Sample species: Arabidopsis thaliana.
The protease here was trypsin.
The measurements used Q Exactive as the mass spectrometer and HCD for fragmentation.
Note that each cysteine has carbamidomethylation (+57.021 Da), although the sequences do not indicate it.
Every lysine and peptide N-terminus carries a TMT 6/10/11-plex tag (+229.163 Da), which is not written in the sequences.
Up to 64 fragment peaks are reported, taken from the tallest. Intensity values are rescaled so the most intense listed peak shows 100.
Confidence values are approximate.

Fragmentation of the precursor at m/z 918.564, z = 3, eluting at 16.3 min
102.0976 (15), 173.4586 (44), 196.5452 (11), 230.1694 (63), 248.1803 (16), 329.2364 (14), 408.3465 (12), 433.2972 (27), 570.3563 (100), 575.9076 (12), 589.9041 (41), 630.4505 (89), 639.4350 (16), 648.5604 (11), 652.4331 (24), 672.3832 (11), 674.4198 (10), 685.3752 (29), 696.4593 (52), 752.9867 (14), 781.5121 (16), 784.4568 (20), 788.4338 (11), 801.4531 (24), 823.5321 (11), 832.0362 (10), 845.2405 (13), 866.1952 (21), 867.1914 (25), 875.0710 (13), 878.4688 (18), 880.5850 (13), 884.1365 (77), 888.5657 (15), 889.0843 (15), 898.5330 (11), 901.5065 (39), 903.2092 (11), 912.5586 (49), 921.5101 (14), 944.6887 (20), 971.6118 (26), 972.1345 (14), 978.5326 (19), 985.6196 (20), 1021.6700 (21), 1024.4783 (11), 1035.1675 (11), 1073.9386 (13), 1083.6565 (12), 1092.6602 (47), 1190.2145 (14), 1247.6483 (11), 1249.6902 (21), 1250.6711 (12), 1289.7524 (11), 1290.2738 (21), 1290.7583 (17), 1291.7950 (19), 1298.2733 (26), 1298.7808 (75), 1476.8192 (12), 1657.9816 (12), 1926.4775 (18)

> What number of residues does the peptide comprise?
17 residues.

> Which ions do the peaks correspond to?
- tag ion, 230.17
- y2, 433.30
- y3, 570.36
- b4 2+, 589.90
- b5 2+, 639.44
- y4, 685.38
- b6 2+, 696.46
- b8 2+, 781.51
- y5, 784.46
- y13 2+, 788.43
- b9-NH3 2+, 823.53
- b9 2+, 832.04
- b10 2+, 888.57
- parent-H2O 3+, 912.56
- y6, 921.51
- b2, 944.69
- y7, 978.53
- b12 2+, 985.62
- b13 2+, 1035.17
- b14-H2O 2+, 1083.66
- b14 2+, 1092.66
- y10, 1249.69
- y12, 1476.82

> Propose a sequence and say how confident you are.
KKPHVNIGTIGHVDHGK (high, 99%)